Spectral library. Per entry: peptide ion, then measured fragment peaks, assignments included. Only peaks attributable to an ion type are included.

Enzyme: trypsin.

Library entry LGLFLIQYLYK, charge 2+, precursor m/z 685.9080
120.0805 68 immonium F
129.1012 23 y1-H2O
136.0755 56 immonium Y
147.1126 33 y1
171.1159 44 b2
284.1972 51 b3
310.1802 32 y2
318.1809 27 internal GLF
374.2433 6 internal LFL
405.2139 28 internal IQY
423.2596 16 y3
516.3558 8 a5
544.3489 9 b5
586.3240 36 y4
697.3566 16 y5-NH3
714.3839 44 y5
827.4689 100 y6
940.5505 89 y7
1087.6184 75 y8
1257.7166 23 y10
Match confidence: high

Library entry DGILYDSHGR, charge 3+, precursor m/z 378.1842
110.0710 18 immonium H
112.0876 1 immonium R-NH3
136.0755 85 immonium Y
155.0471 3 b2-H2O
158.0923 2 y1-NH3
219.6145 3 y4-H2O++
225.0997 5 internal SH
232.1396 14 y2
249.1599 33 internal LY-CO
277.1555 4 internal LY
279.0970 5 internal YD
358.6597 4 y6-H2O++
359.1534 6 y6-NH3++
369.2001 21 y3
439.2082 4 y4-NH3
456.2317 76 y4
571.2583 100 y5
734.3214 64 y6
847.4070 11 y7
Match confidence: high

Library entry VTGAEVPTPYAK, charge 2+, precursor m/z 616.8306
136.0762 25 immonium Y
230.1159 22 internal TGA
329.1837 8 b4
332.1604 8 internal PYA
359.1588 15 internal TGAE
430.2305 9 a5
440.2139 8 b5-H2O
458.2233 13 b5
478.2674 58 y4
658.3444 19 y6-H2O
676.3672 100 y6
775.4399 25 y7
886.4666 11 y8-H2O
904.4794 24 y8
975.5076 13 y9
1032.5330 58 y10
1133.5756 17 y11
Match confidence: high